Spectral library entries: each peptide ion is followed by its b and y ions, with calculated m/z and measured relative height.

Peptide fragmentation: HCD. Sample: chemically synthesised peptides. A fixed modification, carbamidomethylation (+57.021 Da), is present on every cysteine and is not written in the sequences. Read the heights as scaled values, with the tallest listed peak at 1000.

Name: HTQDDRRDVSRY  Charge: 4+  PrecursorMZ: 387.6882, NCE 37
  (182.081,120) "y1"
  (239.114,520) "b2"
  (303.814,20) "b7³⁺"
  (317.842,630) "y7³⁺"
  (338.182,130) "y2"
  (342.157,50) "b8³⁺"
  (356.184,850) "y8³⁺"
  (367.172,50) "b3"
  (394.527,30) "y9³⁺"
  (398.209,120) "y6²⁺"
  (425.214,1000) "y3"
  (437.213,70) "y10³⁺"
  (456.224,60) "b11³⁺"
  (470.896,280) "y11³⁺"
  (476.260,200) "y7²⁺"
  (482.199,280) "b4"
  (524.283,620) "y4"
  (562.266,30) "b9²⁺"
  (597.226,40) "b5"
  (639.310,210) "y5"

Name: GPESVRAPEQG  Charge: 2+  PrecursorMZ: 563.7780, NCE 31
  (155.081,670) "b2"
  (204.098,400) "y2"
  (284.124,410) "b3"
  (397.711,150) "b8²⁺"
  (430.193,290) "y4"
  (462.233,330) "b9²⁺"
  (501.230,160) "y5"
  (526.262,380) "b10²⁺"
  (535.267,240) "y10²⁺"
  (626.326,420) "b6"
  (657.331,670) "y6"
  (697.363,610) "b7"
  (756.400,350) "y7"
  (843.432,1000) "y8"
  (923.458,860) "b9"
  (972.474,450) "y9"

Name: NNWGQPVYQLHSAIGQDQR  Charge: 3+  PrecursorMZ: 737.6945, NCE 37
  (175.119,120) "y1"
  (229.093,510) "b2"
  (303.178,1000) "y2"
  (415.172,170) "b3"
  (418.204,40) "y3"
  (472.194,50) "b4"
  (506.252,70) "y9²⁺"
  (546.263,30) "y4"
  (562.794,20) "y10²⁺"
  (600.253,20) "b5"
  (603.284,260) "y5"
  (626.823,20) "y11²⁺"
  (708.355,100) "y12²⁺"
  (716.369,140) "y6"
  (757.889,20) "y13²⁺"
  (787.406,210) "y7"
  (806.416,190) "y14²⁺"
  (874.438,520) "y8"
  (898.956,10) "y16²⁺"
  (1011.497,500) "y9"
  (1124.581,230) "y10"
  (1252.639,110) "y11"
  (1415.703,90) "y12"
  (1514.771,20) "y13"
  (1611.824,50) "y14"

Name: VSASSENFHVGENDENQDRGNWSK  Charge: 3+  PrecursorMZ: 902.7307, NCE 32
  (147.113,270) "y1"
  (187.108,590) "b2"
  (234.145,400) "y2"
  (258.145,110) "b3"
  (345.177,90) "b4"
  (374.198,190) "y6²⁺"
  (420.224,150) "y3"
  (432.209,20) "b5"
  (495.741,20) "y8²⁺"
  (534.267,40) "y4"
  (552.763,190) "y9²⁺"
  (561.251,40) "b6"
  (591.289,120) "y5"
  (617.284,320) "y10²⁺"
  (674.797,80) "y11²⁺"
  (675.294,80) "b7"
  (731.819,140) "y12²⁺"
  (747.390,340) "y6"
  (796.340,90) "y13²⁺"
  (822.363,90) "b8"
  (824.851,1000) "y14²⁺"
  (862.417,100) "y7"
  (874.385,640) "y15²⁺"
  (942.915,920) "y16²⁺"
  (959.422,390) "b9"
  (990.475,90) "y8"
  (1016.449,320) "y17²⁺"
  (1058.490,190) "b10"
  (1073.470,390) "y18²⁺"
  (1104.518,180) "y9"
  (1137.992,220) "y19²⁺"
  (1143.984,140) "b21²⁺"
  (1181.508,390) "y20²⁺"
  (1225.024,540) "y21²⁺"
  (1233.561,210) "y10"
  (1237.024,40) "b22²⁺"
  (1244.554,40) "b12"
  (1260.542,410) "y22²⁺"
  (1280.540,30) "b23²⁺"
  (1304.058,390) "y23²⁺"
  (1348.588,60) "y11"
  (1462.631,100) "y12"
  (1473.624,60) "b14"
  (1591.673,30) "y13"
  (1602.667,30) "b15"
  (1648.695,400) "y14"
  (1747.763,140) "y15"
  (1884.822,40) "y16"

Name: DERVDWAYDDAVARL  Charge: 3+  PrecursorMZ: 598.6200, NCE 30
  (132.102,590) "y1"
  (245.077,30) "b2"
  (288.203,50) "y2"
  (359.240,420) "y3"
  (401.178,120) "b3"
  (436.698,90) "b7²⁺"
  (458.309,510) "y4"
  (461.735,40) "y8²⁺"
  (500.246,90) "b4"
  (518.230,40) "b8²⁺"
  (529.346,450) "y5"
  (615.273,320) "b5"
  (644.373,590) "y6"
  (759.400,760) "y7"
  (801.353,380) "b6"
  (831.879,20) "b14²⁺"
  (872.390,1000) "b7"
  (922.463,340) "y8"
  (993.500,30) "y9"
  (1035.453,90) "b8"
  (1150.480,30) "b9"
  (1265.507,40) "b10"
  (1336.544,40) "b11"

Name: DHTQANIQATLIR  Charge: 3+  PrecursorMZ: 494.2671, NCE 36
  (175.119,270) "y1"
  (241.603,40) "b4²⁺"
  (253.093,310) "b2"
  (277.122,40) "b5²⁺"
  (288.203,150) "y2"
  (334.143,40) "b6²⁺"
  (354.141,150) "b3"
  (390.685,40) "b7²⁺"
  (401.287,150) "y3"
  (482.199,350) "b4"
  (502.335,450) "y4"
  (553.237,380) "b5"
  (573.372,1000) "y5"
  (667.279,660) "b6"
  (701.430,540) "y6"
  (780.363,130) "b7"
  (814.515,50) "y7"

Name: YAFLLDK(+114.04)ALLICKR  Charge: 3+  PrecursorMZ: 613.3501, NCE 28
  (175.119,40) "y1"
  (235.108,390) "b2"
  (288.668,10) "y4²⁺"
  (303.214,10) "y2"
  (345.210,20) "y5²⁺"
  (382.176,170) "b3"
  (401.752,20) "y6²⁺"
  (437.271,10) "y7²⁺"
  (463.245,100) "y3"
  (495.260,30) "b4"
  (558.340,100) "y8²⁺"
  (576.329,120) "y4"
  (608.344,20) "b5"
  (615.853,240) "y9²⁺"
  (672.395,650) "y10²⁺"
  (689.413,110) "y5"
  (728.937,490) "y11²⁺"
  (802.471,1000) "y12²⁺"
  (837.990,290) "y13²⁺"
  (873.534,50) "y7"
  (1115.672,10) "y8"
  (1230.699,20) "y9"

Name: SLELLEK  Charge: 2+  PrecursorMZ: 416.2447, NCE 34
  (147.113,450) "y1"
  (201.123,540) "b2"
  (276.155,720) "y2"
  (330.166,110) "b3"
  (389.239,610) "y3"
  (502.324,510) "y4"
  (631.366,1000) "y5"
  (744.450,80) "y6"

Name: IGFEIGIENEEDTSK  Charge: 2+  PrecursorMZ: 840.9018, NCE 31
  (147.113,20) "y1"
  (171.113,60) "b2"
  (234.145,40) "y2"
  (318.181,140) "b3"
  (335.193,60) "y3"
  (447.224,460) "b4"
  (450.219,70) "y4"
  (560.308,60) "b5"
  (561.251,10) "y10²⁺"
  (579.262,80) "y5"
  (617.329,70) "b6"
  (617.794,40) "y11²⁺"
  (682.315,10) "y12²⁺"
  (708.305,50) "y6"
  (730.413,20) "b7"
  (822.348,160) "y7"
  (951.390,340) "y8"
  (1064.474,170) "y9"
  (1121.496,1000) "y10"
  (1234.580,330) "y11"
  (1346.611,20) "b12"
  (1363.622,90) "y12"
  (1567.712,40) "y14"

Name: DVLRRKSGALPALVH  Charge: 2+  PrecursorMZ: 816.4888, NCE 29
  (156.077,790) "y1"
  (255.145,260) "y2"
  (368.229,50) "y3"
  (484.288,70) "b4"
  (536.319,200) "y5"
  (548.833,70) "b10²⁺"
  (597.359,40) "b11²⁺"
  (632.878,180) "b12²⁺"
  (640.389,50) "b5"
  (689.420,620) "b13²⁺"
  (738.954,1000) "b14²⁺"
  (758.975,810) "y14²⁺"
  (992.589,40) "y10"
  (1096.659,90) "b10"
  (1148.690,40) "y11"
  (1377.833,50) "b13"
  (1476.901,110) "b14"